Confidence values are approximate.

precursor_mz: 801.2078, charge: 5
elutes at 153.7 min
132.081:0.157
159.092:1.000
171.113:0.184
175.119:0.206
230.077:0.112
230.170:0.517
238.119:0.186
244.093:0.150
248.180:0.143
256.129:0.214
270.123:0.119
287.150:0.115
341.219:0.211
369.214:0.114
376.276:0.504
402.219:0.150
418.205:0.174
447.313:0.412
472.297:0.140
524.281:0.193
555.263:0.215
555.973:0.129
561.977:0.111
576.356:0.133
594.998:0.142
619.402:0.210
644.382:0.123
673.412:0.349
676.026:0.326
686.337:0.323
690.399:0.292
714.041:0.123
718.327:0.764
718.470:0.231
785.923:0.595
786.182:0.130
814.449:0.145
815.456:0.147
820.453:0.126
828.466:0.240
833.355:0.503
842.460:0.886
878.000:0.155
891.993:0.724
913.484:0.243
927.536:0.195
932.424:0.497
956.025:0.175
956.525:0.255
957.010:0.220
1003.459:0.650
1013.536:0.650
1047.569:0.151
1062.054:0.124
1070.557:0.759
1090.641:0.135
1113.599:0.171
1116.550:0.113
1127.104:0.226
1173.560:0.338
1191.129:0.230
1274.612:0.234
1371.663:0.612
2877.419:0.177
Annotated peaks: y(1) +R = 175.119, y(3) +NE = 418.205, y(4) +H = 555.263, y(5) +Y = 718.327, y(6) +D = 833.355, y(7) +V = 932.424, y(8) +A = 1003.459, y(9) +L = 1116.550, y(10) +G = 1173.560, y(11) +T = 1274.612, y(12) +P = 1371.663, y(12)^2 = 686.337, b(2) +[+229.1629]-IE = 472.297, b(4) +TA = 644.382, b(7)-CH4SO = 913.484, int. PTG-H2O = 238.119, int. PTG = 256.129, int. LVQ = 341.219, int. PTGL = 369.214, immonium W = 159.092, intact tag = 230.170
Proposed peptide: [+229.1629]-IETAAM[+15.9949]DGTLRETLVQDNIQWPTGLAVDYHNER (90%)
Calculated mass: 4000.9792 Da
Precursor error: +5.8 ppm
Share of listed intensity explained: 40%
Bonds covered: 13 of 32
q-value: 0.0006
From protein: Prolow-density lipoprotein receptor-related protein 1 (LRP1, Q07954)
Position in protein: 4026-4058
Observed mass: 4001.003 Da
Order not shown by the fragments: I1-E2, T3-A4, A5-W21, N31-E32

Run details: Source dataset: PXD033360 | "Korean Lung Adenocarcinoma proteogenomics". The sample under study is from Homo sapiens. Experimental condition: material: lung tissue; clinical group: never-smoker lung adenocarcinoma without EGFR or ALK alteration; extract: tryptic peptides, high-pH reversed-phase fraction, global proteome; fraction: 10. The protease here was trypsin. Acquisition: HCD on Q Exactive.